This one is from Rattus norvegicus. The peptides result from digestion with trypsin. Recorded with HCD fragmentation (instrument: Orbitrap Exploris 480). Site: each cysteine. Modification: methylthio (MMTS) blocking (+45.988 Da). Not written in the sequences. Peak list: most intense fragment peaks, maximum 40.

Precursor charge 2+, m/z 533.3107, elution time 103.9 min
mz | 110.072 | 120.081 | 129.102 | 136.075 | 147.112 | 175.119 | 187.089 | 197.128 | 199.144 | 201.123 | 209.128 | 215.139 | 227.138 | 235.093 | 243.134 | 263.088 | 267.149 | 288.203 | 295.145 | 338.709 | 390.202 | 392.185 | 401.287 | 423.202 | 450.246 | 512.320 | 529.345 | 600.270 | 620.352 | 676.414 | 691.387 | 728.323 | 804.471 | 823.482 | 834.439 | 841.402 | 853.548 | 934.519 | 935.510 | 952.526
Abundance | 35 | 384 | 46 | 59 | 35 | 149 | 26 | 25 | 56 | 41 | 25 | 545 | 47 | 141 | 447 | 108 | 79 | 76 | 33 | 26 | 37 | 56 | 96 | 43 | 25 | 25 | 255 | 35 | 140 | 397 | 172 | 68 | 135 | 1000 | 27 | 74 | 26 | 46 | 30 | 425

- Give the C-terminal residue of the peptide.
  R = arginine.

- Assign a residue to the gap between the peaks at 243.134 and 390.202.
  Between the peaks lies a gap of 147.068, matching phenylalanine (F), for which the residue mass is 147.068.

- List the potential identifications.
  1. IEFFQLLR - 99%

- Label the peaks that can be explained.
  - imm F, 120.081
- y1, 175.119
- a2, 215.139
- b2, 243.134
- int(FF-CO), 267.149
- y2, 288.203
- int(FF), 295.145
- y5²⁺, 338.709
- b3, 390.202
- y3, 401.287
- int(FFQ), 423.202
- y4-NH3, 512.320
- y4, 529.345
- y5, 676.414
- y6, 823.482
- y7-H2O, 934.519
- y7, 952.526